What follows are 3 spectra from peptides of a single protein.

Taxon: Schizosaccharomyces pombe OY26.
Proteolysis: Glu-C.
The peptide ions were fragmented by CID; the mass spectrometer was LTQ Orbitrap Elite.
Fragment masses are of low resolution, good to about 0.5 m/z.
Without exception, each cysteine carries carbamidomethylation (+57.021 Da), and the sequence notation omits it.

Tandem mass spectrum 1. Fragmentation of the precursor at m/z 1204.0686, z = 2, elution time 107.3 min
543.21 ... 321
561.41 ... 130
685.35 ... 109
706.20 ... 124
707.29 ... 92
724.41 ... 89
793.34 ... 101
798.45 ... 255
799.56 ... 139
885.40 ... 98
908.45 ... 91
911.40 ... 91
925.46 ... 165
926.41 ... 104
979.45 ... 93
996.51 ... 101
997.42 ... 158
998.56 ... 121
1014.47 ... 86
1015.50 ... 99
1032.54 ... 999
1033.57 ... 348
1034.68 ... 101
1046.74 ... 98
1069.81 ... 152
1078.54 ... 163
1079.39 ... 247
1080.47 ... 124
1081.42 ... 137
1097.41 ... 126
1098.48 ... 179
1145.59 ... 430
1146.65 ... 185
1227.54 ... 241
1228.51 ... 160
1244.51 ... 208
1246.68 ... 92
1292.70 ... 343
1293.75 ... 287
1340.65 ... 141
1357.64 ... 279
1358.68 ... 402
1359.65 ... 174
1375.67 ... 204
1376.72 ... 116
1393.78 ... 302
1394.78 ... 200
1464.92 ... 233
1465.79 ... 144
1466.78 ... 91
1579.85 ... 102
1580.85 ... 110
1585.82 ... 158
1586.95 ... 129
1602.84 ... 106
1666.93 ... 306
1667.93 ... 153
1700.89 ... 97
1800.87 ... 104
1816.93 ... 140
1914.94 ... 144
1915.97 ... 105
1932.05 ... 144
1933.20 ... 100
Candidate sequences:
1) QFSNTYSDATFIKVDVDQLSE	99%
Fragment annotation: 561.41 (b5-NH3) | 724.41 (b6-NH3) | 925.46 (b8-H2O) | 996.51 (b9-H2O) | 997.42 (b9-NH3) | 998.56 (b9-NH3 iso1) | 1014.47 (b9) | 1015.50 (y9-NH3) | 1032.54 (y9) | 1033.57 (y9 iso1) | 1097.41 (b10-H2O) | 1098.48 (b10-NH3) | 1145.59 (y10) | 1146.65 (y10 iso1) | 1244.51 (b11-H2O) | 1292.70 (y11) | 1293.75 (y11 iso1) | 1357.64 (b12-H2O) | 1358.68 (b12-NH3) | 1359.65 (b12-NH3 iso1) | 1375.67 (b12) | 1393.78 (y12) | 1394.78 (y12 iso1) | 1464.92 (y13) | 1465.79 (y13 iso1) | 1579.85 (y14) | 1580.85 (y14 iso1) | 1585.82 (b14-NH3) | 1586.95 (b14-NH3 iso1) | 1602.84 (b14) | 1666.93 (y15) | 1667.93 (y15 iso1) | 1700.89 (b15-NH3) | 1816.93 (b16) | 1914.94 (b17-NH3) | 1915.97 (b17-NH3 iso1) | 1932.05 (b17) | 1933.20 (b17 iso1)

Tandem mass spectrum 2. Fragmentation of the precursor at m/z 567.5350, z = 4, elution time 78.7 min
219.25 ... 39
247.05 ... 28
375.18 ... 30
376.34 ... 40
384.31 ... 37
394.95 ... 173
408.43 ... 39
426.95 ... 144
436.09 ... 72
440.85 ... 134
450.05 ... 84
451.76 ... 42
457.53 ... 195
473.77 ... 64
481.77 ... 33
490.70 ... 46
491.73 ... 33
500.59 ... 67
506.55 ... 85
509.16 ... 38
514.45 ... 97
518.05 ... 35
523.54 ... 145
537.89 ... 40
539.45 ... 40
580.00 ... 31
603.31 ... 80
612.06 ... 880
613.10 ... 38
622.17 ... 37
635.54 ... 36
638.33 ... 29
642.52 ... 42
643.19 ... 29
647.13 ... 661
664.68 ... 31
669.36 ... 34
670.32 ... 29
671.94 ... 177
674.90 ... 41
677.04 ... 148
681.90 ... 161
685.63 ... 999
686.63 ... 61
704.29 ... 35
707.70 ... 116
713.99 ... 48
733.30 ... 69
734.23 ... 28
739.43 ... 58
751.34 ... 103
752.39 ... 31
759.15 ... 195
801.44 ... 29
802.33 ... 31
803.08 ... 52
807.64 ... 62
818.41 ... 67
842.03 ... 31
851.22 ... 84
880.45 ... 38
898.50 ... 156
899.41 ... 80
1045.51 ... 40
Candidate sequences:
1) AGVHAMPSFFLYKNGEKIEE	99%
Fragment annotation: 436.09 (b5) | 440.85 (b9-H2O²⁺) | 450.05 (b9²⁺) | 457.53 (y11³⁺) | 506.55 (y12³⁺) | 514.45 (b10-H2O²⁺) | 523.54 (b10²⁺) | 580.00 (b11²⁺) | 603.31 (y10-NH3²⁺ or y10-H2O²⁺) | 612.06 (y10²⁺) | 647.13 (y5) | 685.63 (y11²⁺) | 704.29 (y6) | 707.70 (b19³⁺ or y18-H2O³⁺) | 733.30 (b8-H2O) | 734.23 (b8-H2O iso1) | 751.34 (b8) | 752.39 (b8 iso1) | 759.15 (y12²⁺) | 818.41 (y7) | 851.22 (y14²⁺) | 880.45 (b9-H2O) | 898.50 (b9) | 899.41 (b9 iso1) | 1045.51 (b10)

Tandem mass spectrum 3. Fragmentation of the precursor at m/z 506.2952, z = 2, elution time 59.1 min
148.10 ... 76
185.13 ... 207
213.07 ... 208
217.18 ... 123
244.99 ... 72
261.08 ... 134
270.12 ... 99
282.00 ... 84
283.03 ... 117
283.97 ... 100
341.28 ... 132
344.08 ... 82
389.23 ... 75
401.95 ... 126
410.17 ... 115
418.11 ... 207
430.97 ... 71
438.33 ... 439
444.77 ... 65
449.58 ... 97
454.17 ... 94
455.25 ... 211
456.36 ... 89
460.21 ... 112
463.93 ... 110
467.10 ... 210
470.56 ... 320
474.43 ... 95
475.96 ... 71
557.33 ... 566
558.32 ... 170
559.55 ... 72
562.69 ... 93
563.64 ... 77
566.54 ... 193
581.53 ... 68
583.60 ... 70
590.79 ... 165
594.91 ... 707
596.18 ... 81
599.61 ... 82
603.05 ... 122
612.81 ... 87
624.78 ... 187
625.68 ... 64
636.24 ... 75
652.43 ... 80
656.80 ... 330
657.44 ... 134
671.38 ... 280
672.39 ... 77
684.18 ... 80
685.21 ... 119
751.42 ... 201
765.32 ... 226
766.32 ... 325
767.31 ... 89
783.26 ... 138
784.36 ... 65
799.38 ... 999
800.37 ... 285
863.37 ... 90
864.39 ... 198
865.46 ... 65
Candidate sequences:
1) IVGANPAKLE	99%
Fragment annotation: 148.10 (y1) | 185.13 (a2) | 213.07 (b2) | 261.08 (y2) | 270.12 (b3) | 341.28 (b4) | 389.23 (y3) | 455.25 (b5) | 456.36 (b5 iso1) | 460.21 (y4) | 557.33 (y5) | 558.32 (y5 iso1) | 671.38 (y6) | 672.39 (y6 iso1) | 751.42 (b8) | 799.38 (y8) | 800.37 (y8 iso1) | 864.39 (b9) | 865.46 (b9 iso1)

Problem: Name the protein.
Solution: Thioredoxin-1 (trx1, O14463).

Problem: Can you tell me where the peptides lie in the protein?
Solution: QFSNTYSDATFIKVDVDQLSE (42-62), AGVHAMPSFFLYKNGEKIEE (67-86), IVGANPAKLE (87-96).

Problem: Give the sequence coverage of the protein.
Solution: 50% of the protein: 51 of 103 residues.